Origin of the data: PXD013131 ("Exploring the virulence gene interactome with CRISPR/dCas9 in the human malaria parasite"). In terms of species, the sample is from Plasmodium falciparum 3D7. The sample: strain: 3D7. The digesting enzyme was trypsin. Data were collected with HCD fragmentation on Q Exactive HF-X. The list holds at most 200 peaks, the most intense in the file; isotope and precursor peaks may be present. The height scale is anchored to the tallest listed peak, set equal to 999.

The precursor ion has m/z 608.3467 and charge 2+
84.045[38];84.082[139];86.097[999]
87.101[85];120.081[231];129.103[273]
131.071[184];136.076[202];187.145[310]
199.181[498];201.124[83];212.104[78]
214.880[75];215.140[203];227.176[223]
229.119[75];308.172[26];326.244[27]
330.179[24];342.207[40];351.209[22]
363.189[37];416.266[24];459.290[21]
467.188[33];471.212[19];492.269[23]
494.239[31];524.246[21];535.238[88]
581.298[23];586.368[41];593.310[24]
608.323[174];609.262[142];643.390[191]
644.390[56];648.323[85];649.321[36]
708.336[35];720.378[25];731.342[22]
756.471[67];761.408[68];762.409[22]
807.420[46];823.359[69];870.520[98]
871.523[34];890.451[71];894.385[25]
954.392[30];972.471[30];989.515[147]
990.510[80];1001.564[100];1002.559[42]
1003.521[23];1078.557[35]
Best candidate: LIVELIGDSEK 0.99
Mods: none
Chemical formula: C54H94N12O19
Mass error: +2.5 ppm
Intensity explained: 51%
Bonds covered: 6 of 10
From protein: Glideosome-associated connector (PF3D7_1361800, A0A5K1K8J3)
Protein positions: 1044-1054
Order not fixed by the main ion series: G7-D8, S9-K11
Peaks accounted for:
363.19: y3
535.24: y5
648.32: y6
761.41: y7
890.45: y8
989.52: y9
227.18: b2
326.24: b3
129.10: y1-H2O
199.18: a2
201.12: internal-VE-CO
229.12: internal-VE
84.05: immonium E-H2O
84.08: immonium K-NH3
86.10: immonium L/I
87.10: immonium L/I+i
649.32: y6+i
762.41: y7+i
990.51: y9+i